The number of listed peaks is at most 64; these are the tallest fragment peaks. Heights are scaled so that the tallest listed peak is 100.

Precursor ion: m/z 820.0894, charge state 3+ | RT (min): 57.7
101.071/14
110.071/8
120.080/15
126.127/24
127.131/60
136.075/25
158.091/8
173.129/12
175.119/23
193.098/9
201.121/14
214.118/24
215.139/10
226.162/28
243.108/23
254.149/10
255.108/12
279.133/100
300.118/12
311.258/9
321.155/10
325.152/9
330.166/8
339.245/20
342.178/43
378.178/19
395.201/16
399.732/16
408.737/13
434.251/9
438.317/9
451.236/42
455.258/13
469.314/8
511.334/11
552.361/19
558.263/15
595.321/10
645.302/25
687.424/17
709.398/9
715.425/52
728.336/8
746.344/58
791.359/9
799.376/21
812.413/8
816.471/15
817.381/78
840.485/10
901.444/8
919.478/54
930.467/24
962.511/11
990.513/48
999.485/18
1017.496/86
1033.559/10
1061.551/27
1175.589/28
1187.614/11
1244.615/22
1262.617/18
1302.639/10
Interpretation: VNQIGTLSETLDAVSLATSYGYR (prob. 0.99)
Modifications: none
Monoisotopic mass: 2457.2387 Da
Mass error: +3.1 ppm
Intensity explained: 41%
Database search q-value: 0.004
Source protein: Enolase (eno, A0AA45R767)
Location: 336-358
Protein's organism: Actinosynnema pretiosum
Neutral mass: 2457.246 Da
Order taken from the database: V1-N2, G5-L11, A13-V14, G21-Y22
Annotated peaks:
mz,ion
175.12,y1
395.20,y3
558.26,y4
645.30,y5
746.34,y6
817.38,y7
930.47,y8
1017.50,y9
1187.61,y11
1302.64,y12
214.12,b2
342.18,b3
455.26,b4
158.09,y1-NH3
321.16,y2-NH3
378.18,y3-NH3
728.34,y6-H2O
799.38,y7-H2O
999.49,y9-H2O
325.15,b3-NH3
595.32,b6-H2O
709.40,b7-NH3
330.17,int LSE
101.07,immonium Q
136.08,immonium Y

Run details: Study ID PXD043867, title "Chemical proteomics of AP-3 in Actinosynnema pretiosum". This one is from Actinosynnema pretiosum. Cleaved with trypsin. Instrument and fragmentation method: Orbitrap Fusion Lumos, HCD.